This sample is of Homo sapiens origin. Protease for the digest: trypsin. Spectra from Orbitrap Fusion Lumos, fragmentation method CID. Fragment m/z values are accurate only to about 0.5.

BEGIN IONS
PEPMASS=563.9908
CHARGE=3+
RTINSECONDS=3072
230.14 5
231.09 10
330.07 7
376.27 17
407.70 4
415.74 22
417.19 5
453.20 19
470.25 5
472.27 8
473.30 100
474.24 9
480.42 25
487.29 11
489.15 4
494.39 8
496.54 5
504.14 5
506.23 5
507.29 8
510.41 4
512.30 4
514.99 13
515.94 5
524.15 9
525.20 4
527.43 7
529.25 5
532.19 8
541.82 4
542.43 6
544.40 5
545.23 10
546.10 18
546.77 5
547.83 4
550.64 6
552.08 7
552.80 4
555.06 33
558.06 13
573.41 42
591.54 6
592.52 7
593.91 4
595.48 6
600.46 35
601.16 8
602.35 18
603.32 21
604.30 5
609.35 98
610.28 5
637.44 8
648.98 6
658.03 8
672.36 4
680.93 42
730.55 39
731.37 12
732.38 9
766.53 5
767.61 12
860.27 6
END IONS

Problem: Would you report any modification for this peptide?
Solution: Yes. Modification list: a TMT 6/10/11-plex tag on K8 and a TMT 6/10/11-plex tag on K10.

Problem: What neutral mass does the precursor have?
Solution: That works out to 1688.951 Da: (m/z − 1.00728) × 3.

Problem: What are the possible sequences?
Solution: TEVSQWEK[TMT6plex]PK[TMT6plex]
Probability correct: 0.99

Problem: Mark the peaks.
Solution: [(231.09, "b_2"), (330.07, "b_3"), (376.27, "y_1"), (415.74, "y_3²⁺"), (417.19, "b_4"), (473.30, "y_2"), (474.24, "y_2 M+1"), (480.42, "y_4²⁺"), (487.29, "y_8³⁺"), (545.23, "b_5"), (558.06, "prec-H2O³⁺"), (573.41, "y_5²⁺"), (600.46, "b_8-H2O²⁺"), (609.35, "b_8²⁺"), (637.44, "y_6²⁺"), (680.93, "y_7²⁺"), (730.55, "y_8²⁺"), (860.27, "b_7")]

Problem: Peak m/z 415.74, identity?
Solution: m/z 415.74: y_3²⁺, the last 3 residues (KPK), charge 2+.

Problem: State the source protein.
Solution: WW domain-containing adapter protein with coiled-coil (WAC, Q9BTA9), residues 152 to 161.

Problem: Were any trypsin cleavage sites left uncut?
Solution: None.